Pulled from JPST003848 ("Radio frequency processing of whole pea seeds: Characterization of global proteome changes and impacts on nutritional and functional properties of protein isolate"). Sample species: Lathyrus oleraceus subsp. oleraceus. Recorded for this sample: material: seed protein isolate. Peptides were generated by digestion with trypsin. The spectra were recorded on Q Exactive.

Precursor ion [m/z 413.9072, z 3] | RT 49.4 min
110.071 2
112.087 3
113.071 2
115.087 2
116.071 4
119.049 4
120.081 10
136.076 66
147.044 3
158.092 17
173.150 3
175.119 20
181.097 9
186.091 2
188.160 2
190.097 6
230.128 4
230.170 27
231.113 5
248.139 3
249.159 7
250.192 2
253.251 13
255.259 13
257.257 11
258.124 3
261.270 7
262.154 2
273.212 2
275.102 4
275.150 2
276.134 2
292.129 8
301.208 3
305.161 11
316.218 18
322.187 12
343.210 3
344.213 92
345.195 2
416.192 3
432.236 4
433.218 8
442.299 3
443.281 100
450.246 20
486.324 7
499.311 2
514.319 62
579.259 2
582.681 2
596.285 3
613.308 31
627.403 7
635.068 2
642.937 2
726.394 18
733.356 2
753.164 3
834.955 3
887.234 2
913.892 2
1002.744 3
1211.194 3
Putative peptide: [+229.1629]-NVALYQFR - secure
Monoisotopic mass: 1238.6974 Da; Mass error: +1.9 ppm; Explained intensity: 78%; Bond coverage: 7 of 7; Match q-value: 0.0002; Observed mass: 1238.700 Da; Order not shown by the fragments: none
Fragment assignments: 112.087 (imm R-NH3) | 120.081 (imm F) | 136.076 (imm Y) | 158.092 (y1-NH3) | 175.119 (y1) | 230.170 (intact tag) | 248.139 (int(QF-CO)) | 276.134 (int(QF)) | 292.129 (int(YQ)) | 305.161 (y2-NH3) | 316.218 (a1) | 322.187 (y2) | 344.213 (b1) | 432.236 (y3-H2O) | 433.218 (y3-NH3) | 443.281 (b2) | 450.246 (y3) | 486.324 (a3) | 514.319 (b3) | 596.285 (y4-NH3) | 613.308 (y4) | 627.403 (b4) | 726.394 (y5)